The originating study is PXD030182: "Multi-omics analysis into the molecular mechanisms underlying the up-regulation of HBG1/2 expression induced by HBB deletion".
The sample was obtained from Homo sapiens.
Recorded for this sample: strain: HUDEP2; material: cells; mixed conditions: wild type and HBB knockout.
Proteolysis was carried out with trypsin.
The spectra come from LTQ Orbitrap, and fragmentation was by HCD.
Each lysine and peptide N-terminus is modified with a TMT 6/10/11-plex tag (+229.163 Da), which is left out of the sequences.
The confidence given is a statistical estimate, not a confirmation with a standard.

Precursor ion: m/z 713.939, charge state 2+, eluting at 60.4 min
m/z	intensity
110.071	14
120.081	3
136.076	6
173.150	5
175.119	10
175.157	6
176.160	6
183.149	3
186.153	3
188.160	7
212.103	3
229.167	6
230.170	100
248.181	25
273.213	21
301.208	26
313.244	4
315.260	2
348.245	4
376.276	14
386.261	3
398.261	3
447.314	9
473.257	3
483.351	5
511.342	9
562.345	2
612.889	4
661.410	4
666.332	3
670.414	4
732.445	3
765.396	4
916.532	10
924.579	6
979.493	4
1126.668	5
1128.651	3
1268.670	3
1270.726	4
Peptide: APLPSATKPS
Confidence in the match: confident
PTMs: only the fixed ones | Bond coverage: 6 of 9 | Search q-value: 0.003 | Source protein: Protein FAM221A (FAM221A, A4D161) | Organism: Homo sapiens
Annotated peaks: intact tag 230.17, a1 273.21, b1 301.21, b2 398.26, a3 483.35, b3 511.34, b8^2 612.89, y4 661.41, y5 732.45, y7 916.53, y9 1126.67